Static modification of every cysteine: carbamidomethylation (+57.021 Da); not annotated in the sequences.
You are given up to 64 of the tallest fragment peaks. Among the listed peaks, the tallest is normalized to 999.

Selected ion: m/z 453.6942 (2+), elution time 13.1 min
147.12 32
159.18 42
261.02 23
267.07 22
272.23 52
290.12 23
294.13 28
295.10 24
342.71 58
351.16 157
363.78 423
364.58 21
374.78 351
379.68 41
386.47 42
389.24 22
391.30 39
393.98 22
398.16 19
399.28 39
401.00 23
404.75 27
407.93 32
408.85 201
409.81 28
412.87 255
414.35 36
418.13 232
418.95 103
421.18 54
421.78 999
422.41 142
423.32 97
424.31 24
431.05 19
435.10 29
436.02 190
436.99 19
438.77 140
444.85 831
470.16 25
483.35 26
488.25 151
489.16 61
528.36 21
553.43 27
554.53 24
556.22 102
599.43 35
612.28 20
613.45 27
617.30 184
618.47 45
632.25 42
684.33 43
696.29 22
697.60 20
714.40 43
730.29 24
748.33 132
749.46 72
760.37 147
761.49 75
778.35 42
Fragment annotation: 444.85 -> precursor-H2O²⁺ | 374.78 -> y6²⁺ | 418.13 -> y7²⁺ | 617.30 -> y5 | 351.16 -> y3 | 488.25 -> y4 | 760.37 -> b7 | 748.33 -> y6 | 556.22 -> b5 | 761.49 -> b7 M+1 | 749.46 -> y6 M+1 | 489.16 -> y4 M+1 | 618.47 -> y5 M+1 | 159.18 -> b2 | 147.12 -> y1 | 294.13 -> y2 | 730.29 -> y6-H2O | 290.12 -> b3
Call: ASMEHGM[Oxidation]K
Conf.: near certain
Theoretical neutral mass: 905.3735 Da; Matched intensity: 42%; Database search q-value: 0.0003; From protein: Small ribosomal subunit protein uS11 (rpsK, A0A7V9ZA80); Order not shown by the fragments: none

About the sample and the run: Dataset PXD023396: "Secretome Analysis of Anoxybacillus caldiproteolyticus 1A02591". The sample originates from Thermaerobacillus caldiproteolyticus. The enzyme used for digestion was trypsin. Tandem mass spectra were obtained on LTQ Orbitrap Elite by means of CID fragmentation. Fragments were measured at unit resolution, so match them within 0.5 m/z.